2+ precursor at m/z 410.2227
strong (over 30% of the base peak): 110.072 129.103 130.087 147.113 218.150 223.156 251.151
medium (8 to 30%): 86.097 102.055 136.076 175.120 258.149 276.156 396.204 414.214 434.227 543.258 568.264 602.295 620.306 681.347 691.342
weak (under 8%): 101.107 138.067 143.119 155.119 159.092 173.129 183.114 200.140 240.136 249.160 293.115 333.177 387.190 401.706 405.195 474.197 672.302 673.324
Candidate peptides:
- KAWTDAK 0.99
Precursor error: +2.7 ppm | Matched intensity: 45% | Bond coverage: 6 of 6 | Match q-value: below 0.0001 | Protein match: Large ribosomal subunit protein eL14 (RpL14, Q5UAS4) | Taxon: Bombyx mori | Neutral mass: 818.431 Da | Residues whose order the peaks leave open: none
Assignments:
129.10	y1-H2O
147.11	y1
218.15	y2
130.09	y1-NH3
691.34	y6
602.30	b5
620.31	y5
434.23	y4
200.14	b2
401.71	p-NH3(2+)
333.18	y3
159.09	Imm-W
183.11	b2-NH3
101.11	a1
474.20	int(AWTD)

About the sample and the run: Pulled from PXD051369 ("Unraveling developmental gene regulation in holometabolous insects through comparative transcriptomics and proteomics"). The biological source of the sample is Bombyx mori. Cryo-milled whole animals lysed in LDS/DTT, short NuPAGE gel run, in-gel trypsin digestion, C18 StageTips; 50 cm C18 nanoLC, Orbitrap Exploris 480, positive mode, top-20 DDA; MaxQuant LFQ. Recorded for this sample: material: whole animal; time: pupa, day 3 post-pupation; stage: pupa. The digesting enzyme was trypsin. The spectra come from Orbitrap Exploris 480, and fragmentation was by HCD.